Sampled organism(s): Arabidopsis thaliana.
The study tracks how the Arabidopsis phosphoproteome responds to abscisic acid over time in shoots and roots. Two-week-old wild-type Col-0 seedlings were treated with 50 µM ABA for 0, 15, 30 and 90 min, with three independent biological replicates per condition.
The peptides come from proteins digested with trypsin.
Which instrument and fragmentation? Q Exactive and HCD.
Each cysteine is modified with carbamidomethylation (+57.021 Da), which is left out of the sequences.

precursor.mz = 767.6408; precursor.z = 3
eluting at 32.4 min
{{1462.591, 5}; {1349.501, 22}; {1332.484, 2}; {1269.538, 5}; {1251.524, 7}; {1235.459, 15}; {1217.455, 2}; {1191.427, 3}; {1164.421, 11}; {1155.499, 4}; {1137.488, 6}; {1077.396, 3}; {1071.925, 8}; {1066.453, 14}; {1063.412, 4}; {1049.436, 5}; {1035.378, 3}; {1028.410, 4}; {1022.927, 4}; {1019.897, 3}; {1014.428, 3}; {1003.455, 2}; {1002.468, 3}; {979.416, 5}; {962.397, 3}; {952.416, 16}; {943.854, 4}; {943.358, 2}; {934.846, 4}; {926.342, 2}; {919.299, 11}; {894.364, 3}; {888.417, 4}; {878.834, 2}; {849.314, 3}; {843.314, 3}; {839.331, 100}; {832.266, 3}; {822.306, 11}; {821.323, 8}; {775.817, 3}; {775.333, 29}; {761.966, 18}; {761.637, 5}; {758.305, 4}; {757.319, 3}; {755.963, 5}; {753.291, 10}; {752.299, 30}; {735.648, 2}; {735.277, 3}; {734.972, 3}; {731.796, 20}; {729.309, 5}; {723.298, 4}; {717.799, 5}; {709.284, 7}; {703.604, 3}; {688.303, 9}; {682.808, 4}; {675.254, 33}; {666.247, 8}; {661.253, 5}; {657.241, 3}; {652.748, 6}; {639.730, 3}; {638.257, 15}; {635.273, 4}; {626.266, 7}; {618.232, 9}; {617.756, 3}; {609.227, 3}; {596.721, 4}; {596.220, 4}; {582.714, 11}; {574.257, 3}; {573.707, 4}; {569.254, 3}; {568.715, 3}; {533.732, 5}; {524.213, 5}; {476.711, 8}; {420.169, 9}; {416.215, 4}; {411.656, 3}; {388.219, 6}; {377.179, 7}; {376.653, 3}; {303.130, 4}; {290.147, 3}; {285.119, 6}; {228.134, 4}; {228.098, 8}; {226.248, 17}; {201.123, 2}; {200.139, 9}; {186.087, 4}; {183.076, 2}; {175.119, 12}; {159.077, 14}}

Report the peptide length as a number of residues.
Peptide length = 21 residues.

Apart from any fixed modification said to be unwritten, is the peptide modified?
Yes, this peptide has phosphorylation on S9 and oxidation on M18.

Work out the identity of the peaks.
839.331 -> y7, 675.254 -> b13++, 752.299 -> y6, 775.333 -> y7-CH4SO, 1349.501 -> b13, 731.796 -> b14++, 761.966 -> prec-NH3+++, 952.416 -> y8, 638.257 -> y5, 1235.459 -> b12, 1066.453 -> y9, 159.077 -> b2, 175.119 -> y1, 822.306 -> y7-NH3, 582.714 -> b11++, 1164.421 -> b11, 618.232 -> b12++, 688.303 -> y6-CH4SO, 200.139 -> int(NI-CO), 420.169 -> y7++, 476.711 -> y8++, 821.323 -> y7-H2O, 228.098 -> b3-H2O, 1071.925 -> y19++, 666.247 -> b13-H2O++, 1251.524 -> b13-H3PO4, 377.179 -> y3, 626.266 -> b13-H3PO4++, 388.219 -> a5, 1137.488 -> y10, 285.119 -> b4-H2O, 524.213 -> y4, 533.732 -> y9++, 1049.436 -> y9-NH3, 1462.591 -> b14, 761.637 -> prec-H2O+++, 979.416 -> y18-H3PO4++, 934.846 -> y16-NH3++, 416.215 -> b5, 186.087 -> int(AN), 1063.412 -> y19-NH3++, 303.130 -> b4, 573.707 -> b11-H2O++, 888.417 -> y8-CH4SO, 228.134 -> int(NI), 1028.410 -> y18++, 682.808 -> b14-H3PO4++, 943.854 -> y16++ 13C, 1022.927 -> y19-H3PO4++, 569.254 -> y10++, 1035.378 -> b10, 609.227 -> b12-H2O++, 574.257 -> y5-CH4SO, 376.653 -> y6++, 290.147 -> y2, 735.277 -> y6-NH3, 843.314 -> y14++, 1019.897 -> y18-NH3++, 894.364 -> y16-H3PO4++, 411.656 -> y7-NH3++, 878.834 -> y15++, 1332.484 -> b13-NH3, 201.123 -> int(IS), 943.358 -> y16++, 1217.455 -> b12-H2O

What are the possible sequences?
- ASSGIEAHS(ph)DEANISNNM(ox)SDR (almost certain)

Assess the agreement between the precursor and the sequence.
The expected m/z is 767.6410, making the error -0.3 ppm.

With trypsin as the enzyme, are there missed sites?
None were missed.

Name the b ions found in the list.
b2, b4, b5, b10, b11, b12, b13 and b14.